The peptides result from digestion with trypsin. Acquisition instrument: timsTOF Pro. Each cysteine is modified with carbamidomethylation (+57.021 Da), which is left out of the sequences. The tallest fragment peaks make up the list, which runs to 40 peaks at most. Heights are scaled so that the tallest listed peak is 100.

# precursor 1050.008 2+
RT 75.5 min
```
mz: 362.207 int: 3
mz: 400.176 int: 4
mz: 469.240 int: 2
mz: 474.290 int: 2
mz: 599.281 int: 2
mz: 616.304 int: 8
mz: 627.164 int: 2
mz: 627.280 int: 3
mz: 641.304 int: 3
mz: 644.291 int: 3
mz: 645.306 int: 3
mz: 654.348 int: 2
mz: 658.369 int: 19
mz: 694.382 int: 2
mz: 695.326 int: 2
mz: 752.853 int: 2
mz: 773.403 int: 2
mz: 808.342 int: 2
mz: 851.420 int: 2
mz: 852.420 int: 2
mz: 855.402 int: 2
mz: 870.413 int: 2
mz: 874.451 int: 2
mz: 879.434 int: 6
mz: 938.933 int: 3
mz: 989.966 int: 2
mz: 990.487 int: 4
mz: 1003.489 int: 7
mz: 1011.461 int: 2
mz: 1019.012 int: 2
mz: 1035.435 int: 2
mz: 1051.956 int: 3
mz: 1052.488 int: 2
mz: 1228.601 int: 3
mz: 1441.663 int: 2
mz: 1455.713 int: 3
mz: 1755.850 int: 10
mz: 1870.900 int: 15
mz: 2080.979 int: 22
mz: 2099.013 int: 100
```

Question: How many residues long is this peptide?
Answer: A total of 19 residues.

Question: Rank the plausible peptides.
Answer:
1) DLNGPFPNQLETDPSLDVK (99%)

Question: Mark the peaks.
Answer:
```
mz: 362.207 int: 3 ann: unknown
mz: 400.176 int: 4 ann: b4
mz: 469.240 int: 2 ann: unknown
mz: 474.290 int: 2 ann: y4
mz: 599.281 int: 2 ann: unknown
mz: 616.304 int: 8 ann: unknown
mz: 627.164 int: 2 ann: unknown
mz: 627.280 int: 3 ann: b6-NH3
mz: 641.304 int: 3 ann: unknown
mz: 644.291 int: 3 ann: unknown
mz: 645.306 int: 3 ann: unknown
mz: 654.348 int: 2 ann: unknown
mz: 658.369 int: 19 ann: y6
mz: 694.382 int: 2 ann: unknown
mz: 695.326 int: 2 ann: unknown
mz: 752.853 int: 2 ann: unknown
mz: 773.403 int: 2 ann: y7
mz: 808.342 int: 2 ann: unknown
mz: 851.420 int: 2 ann: unknown
mz: 852.420 int: 2 ann: unknown
mz: 855.402 int: 2 ann: b8
mz: 870.413 int: 2 ann: y16-NH3 2+
mz: 874.451 int: 2 ann: y8
mz: 879.434 int: 6 ann: unknown
mz: 938.933 int: 3 ann: unknown
mz: 989.966 int: 2 ann: unknown
mz: 990.487 int: 4 ann: unknown
mz: 1003.489 int: 7 ann: y9
mz: 1011.461 int: 2 ann: unknown
mz: 1019.012 int: 2 ann: unknown
mz: 1035.435 int: 2 ann: unknown
mz: 1051.956 int: 3 ann: unknown
mz: 1052.488 int: 2 ann: unknown
mz: 1228.601 int: 3 ann: unknown
mz: 1441.663 int: 2 ann: b13
mz: 1455.713 int: 3 ann: y13
mz: 1755.850 int: 10 ann: unknown
mz: 1870.900 int: 15 ann: y17
mz: 2080.979 int: 22 ann: unknown
mz: 2099.013 int: 100 ann: p
```